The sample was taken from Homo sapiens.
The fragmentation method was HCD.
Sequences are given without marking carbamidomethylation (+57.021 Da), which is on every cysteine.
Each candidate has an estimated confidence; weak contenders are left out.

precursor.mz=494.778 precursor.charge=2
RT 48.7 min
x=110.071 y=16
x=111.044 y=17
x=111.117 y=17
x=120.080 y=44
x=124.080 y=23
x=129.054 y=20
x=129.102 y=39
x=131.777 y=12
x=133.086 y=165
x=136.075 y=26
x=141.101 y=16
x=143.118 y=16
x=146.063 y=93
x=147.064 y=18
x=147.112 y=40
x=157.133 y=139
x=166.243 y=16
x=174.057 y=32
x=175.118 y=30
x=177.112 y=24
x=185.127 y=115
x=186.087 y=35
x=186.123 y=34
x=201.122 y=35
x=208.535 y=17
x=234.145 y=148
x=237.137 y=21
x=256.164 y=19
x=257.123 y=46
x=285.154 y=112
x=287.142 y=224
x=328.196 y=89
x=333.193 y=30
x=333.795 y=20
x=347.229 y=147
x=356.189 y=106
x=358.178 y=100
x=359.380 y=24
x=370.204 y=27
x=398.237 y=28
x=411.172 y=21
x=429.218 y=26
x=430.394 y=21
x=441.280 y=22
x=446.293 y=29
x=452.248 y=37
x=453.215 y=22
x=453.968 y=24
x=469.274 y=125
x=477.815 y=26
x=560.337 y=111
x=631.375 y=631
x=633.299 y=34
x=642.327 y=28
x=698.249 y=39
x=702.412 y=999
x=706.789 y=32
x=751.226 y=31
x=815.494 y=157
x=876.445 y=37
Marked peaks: 147.112 [y1] | 234.145 [y2] | 347.229 [y3] | 446.293 [y4] | 560.337 [y5] | 631.375 [y6] | 702.412 [y7] | 815.494 [y8] | 174.057 [b1] | 287.142 [b2] | 358.178 [b3] | 429.218 [b4] | 642.327 [b6] | 129.102 [y1-H2O] | 146.063 [a1] | 157.133 [int. IA-CO] | 185.127 [int. IA] | 186.087 [int. AN] | 201.122 [int. LS] | 256.164 [int. IAA] | 257.123 [int. AAN] | 285.154 [int. ANV] | 356.189 [int. AANV] | 370.204 [int. IAAN] | 398.237 [int. ANVL] | 147.064 [a1 isotope]
Possible peptides:
1. (ac)-MIAANVLSK	secure, 99%
Molecular formula: C43H77N11O13S
Intensity explained: 75%
Bond coverage: 8 of 8
Observed mass: 987.541 Da